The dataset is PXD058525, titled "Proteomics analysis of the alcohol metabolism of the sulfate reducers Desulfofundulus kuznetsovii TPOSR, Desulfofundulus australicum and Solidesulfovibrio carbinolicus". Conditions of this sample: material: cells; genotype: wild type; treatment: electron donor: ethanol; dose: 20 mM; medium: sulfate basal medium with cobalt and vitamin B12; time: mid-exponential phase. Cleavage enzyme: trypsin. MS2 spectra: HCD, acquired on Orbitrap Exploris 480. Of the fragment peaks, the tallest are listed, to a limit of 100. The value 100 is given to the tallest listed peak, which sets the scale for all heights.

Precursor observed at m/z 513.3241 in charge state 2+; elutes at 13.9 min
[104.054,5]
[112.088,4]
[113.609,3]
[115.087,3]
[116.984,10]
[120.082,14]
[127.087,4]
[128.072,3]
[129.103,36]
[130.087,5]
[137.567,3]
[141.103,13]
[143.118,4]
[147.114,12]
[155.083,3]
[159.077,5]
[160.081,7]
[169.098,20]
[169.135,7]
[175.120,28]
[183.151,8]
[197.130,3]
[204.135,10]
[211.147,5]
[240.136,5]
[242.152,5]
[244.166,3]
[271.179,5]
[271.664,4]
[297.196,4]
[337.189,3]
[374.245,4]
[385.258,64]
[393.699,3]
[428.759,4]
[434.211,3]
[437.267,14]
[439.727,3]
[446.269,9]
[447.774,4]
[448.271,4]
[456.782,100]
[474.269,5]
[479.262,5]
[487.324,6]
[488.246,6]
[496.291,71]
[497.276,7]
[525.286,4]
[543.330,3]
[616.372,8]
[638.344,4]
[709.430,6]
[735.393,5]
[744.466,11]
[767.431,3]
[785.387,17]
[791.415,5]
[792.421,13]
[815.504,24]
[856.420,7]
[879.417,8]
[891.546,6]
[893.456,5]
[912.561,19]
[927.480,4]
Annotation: y1 at 147.114, y2 at 204.135, y4 at 374.245, y5 at 487.324, y5(2+) at 244.166, y6 at 616.372, y7 at 744.466, y8 at 815.504, y9 at 912.561, y9(2+) at 456.782, b2 at 211.147, b7 at 709.430, y1-18 at 129.103, y1-17 at 130.087, y9-18(2+) at 447.774, y9-17(2+) at 448.271, a2 at 183.151, int(PAK) at 297.196
Proposed peptide: LPAKELGLGK, 0.99
Modified residues: none
Elemental formula: C47H84N12O13
Theoretical neutral mass: 1024.6281 Da
Mass error: +5.4 ppm
Matched intensity: 38%
Backbone bonds with an ion: 9 of 9
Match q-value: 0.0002
Protein: Glycoside hydrolase family 42 N-terminal domain-containing protein (C3Y92_14535, A0A4P6HNX7)
Protein positions: 585-594
Neutral mass: 1024.634 Da
Order taken from the database: none